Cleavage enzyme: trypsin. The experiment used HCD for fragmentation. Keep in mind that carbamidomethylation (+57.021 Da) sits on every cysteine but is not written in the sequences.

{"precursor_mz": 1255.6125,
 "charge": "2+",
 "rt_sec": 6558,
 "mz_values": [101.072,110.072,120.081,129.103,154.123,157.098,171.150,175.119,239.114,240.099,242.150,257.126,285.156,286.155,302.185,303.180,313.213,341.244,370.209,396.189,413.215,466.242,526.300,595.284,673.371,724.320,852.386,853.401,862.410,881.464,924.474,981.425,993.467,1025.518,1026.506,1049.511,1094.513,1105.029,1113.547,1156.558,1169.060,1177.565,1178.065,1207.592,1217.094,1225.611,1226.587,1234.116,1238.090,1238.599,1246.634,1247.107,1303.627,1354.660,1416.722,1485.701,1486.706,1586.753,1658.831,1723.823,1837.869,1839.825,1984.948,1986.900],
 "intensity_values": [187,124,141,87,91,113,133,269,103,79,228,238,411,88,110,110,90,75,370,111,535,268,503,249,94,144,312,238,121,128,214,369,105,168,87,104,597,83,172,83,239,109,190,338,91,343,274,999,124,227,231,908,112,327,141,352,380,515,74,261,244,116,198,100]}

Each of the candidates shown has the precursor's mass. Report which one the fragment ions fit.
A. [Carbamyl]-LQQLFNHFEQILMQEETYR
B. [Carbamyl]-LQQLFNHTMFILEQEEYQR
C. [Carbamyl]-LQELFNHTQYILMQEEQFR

B: [Carbamyl]-LQQLFNHTMFILEQEEYQR.

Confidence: 99%
Ion assignments: 101.072 is imm Q; 110.072 is imm H; 120.081 is imm F; 129.103 is a1; 157.098 is b1; 175.119 is y1; 239.114 is HT internal; 242.150 is QL internal; 257.126 is QQ internal; 285.156 is b2; 286.155 is y2-NH3; 303.180 is y2; 370.209 is QQL internal; 396.189 is b3-NH3; 413.215 is b3; 466.242 is y3; 526.300 is b4; 595.284 is y4; 673.371 is b5; 724.320 is y5; 852.386 is y6; 853.401 is y13-H2O^2; 862.410 is y13^2; 924.474 is b7; 981.425 is y7; 1025.518 is b8; 1049.511 is y16^2; 1094.513 is y8; 1105.029 is y17-NH3^2; 1113.547 is y17^2; 1156.558 is b9; 1169.060 is y18-NH3^2; 1177.565 is y18^2; 1178.065 is y18^2+i; 1207.592 is y9; 1247.107 is prec-NH3^2; 1303.627 is b10; 1354.660 is y10; 1416.722 is b11; 1485.701 is y11; 1486.706 is y11+i; 1586.753 is y12; 1658.831 is b13; 1723.823 is y13; 1837.869 is y14; 1984.948 is y15